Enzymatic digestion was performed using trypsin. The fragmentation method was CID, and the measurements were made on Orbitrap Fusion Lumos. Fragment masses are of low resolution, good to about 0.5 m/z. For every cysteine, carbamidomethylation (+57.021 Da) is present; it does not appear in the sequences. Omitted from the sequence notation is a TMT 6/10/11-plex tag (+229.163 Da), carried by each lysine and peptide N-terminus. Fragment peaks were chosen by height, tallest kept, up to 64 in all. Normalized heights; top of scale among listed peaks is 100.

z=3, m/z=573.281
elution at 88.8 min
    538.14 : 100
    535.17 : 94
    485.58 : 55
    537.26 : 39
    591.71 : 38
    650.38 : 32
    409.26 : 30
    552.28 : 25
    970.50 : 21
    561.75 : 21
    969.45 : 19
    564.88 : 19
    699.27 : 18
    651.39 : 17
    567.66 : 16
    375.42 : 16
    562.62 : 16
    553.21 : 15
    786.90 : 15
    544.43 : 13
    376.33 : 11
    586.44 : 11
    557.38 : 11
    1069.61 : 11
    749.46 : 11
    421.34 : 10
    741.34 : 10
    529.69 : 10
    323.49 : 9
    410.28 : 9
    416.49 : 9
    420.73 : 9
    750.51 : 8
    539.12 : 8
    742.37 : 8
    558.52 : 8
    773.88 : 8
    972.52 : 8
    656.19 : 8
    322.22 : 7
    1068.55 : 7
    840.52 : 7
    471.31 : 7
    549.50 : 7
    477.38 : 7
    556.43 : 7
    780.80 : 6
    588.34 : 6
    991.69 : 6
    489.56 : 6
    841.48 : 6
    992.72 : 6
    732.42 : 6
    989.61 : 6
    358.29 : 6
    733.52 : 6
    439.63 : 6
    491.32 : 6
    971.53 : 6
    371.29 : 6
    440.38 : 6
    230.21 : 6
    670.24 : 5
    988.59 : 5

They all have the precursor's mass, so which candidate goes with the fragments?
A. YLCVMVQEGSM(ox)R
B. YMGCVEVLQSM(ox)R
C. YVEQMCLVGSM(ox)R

The answer is YMGCVEVLQSM(ox)R, option B. Matched ions (b and y): 3 for A, 12 for B and 7 for C.

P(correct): 99%
Peak labels:
mz,ion
535.17,b7^2+
485.58,b6^2+
537.26,y4
591.71,b8^2+
650.38,y5
409.26,y3
969.45,b6
699.27,b10^2+
651.39,y5 iso1
567.66,precursor-18^3+
375.42,y6^2+
749.46,y6
741.34,b4
410.28,y3 iso1
420.73,b5^2+
322.22,y2
1068.55,b7
840.52,b5
732.42,y6-17